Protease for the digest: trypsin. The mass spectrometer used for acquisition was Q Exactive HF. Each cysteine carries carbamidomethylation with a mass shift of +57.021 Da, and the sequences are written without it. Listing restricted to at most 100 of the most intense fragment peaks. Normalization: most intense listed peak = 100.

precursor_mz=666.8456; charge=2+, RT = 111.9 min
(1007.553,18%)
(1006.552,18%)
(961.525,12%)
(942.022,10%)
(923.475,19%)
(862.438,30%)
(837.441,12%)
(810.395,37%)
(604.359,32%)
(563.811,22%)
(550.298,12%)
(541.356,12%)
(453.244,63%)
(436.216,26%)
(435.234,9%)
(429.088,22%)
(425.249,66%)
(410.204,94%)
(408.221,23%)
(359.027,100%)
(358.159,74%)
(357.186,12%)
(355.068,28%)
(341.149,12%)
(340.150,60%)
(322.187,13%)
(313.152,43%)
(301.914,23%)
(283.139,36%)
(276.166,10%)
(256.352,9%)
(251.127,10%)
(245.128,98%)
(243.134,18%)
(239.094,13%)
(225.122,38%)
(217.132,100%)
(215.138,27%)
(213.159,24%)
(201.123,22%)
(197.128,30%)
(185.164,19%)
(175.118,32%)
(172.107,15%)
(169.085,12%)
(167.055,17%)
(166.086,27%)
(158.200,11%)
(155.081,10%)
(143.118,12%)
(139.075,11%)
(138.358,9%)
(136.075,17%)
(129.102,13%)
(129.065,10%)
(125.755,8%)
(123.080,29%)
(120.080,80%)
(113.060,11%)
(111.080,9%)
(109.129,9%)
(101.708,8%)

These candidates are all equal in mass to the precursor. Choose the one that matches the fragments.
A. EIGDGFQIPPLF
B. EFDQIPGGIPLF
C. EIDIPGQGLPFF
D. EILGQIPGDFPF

Answer: C

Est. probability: 99%
Peaks accounted for:
120.080  Imm-F
166.086  y1
215.138  a2
225.122  b2-H2O
243.134  b2
283.139  PGQ internal
313.152  y2
340.150  b3-H2O
358.159  b3
410.204  y3
453.244  PGQGL internal
550.298  PGQGLP internal
810.395  b8
862.438  y8
923.475  b9